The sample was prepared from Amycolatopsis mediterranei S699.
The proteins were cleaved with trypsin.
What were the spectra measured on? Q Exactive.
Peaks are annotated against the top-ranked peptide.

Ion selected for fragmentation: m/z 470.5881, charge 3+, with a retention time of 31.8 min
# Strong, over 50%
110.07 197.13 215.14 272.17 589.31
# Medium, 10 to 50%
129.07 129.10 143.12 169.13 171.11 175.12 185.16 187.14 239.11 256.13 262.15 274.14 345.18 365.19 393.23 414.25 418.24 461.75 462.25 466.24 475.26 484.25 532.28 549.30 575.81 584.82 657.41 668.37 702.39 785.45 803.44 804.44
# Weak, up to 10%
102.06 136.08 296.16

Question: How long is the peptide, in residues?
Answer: Residues: 15.

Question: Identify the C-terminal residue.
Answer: Arginine, written R.

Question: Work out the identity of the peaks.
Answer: {"y7": 589.31, "a2": 215.14, "H immonium": 110.07, "y9": 803.44, "y8": 702.39, "y1": 175.12, "int. AG": 129.07, "y2": 262.15, "y10-H2O^2+": 461.75, "int. LG-CO": 143.12, "int. LG": 171.11, "y5": 475.26, "y6": 532.28, "y4": 418.24, "int. HT": 239.11, "int. AGVH": 365.19, "b3-H2O": 296.16, "a1": 102.06}

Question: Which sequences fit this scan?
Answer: EIAGVHTLGGGGVSR
Chance of being right: 99%
Other contenders: nothing close

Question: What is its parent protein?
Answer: Asp23/Gls24 family envelope stress response protein (RAM_13595, A0A9R0NV24), residues 41 to 55.

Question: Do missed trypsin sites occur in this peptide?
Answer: No.

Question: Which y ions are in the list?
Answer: y1, y2, y4, y5, y6, y7, y8 and y9.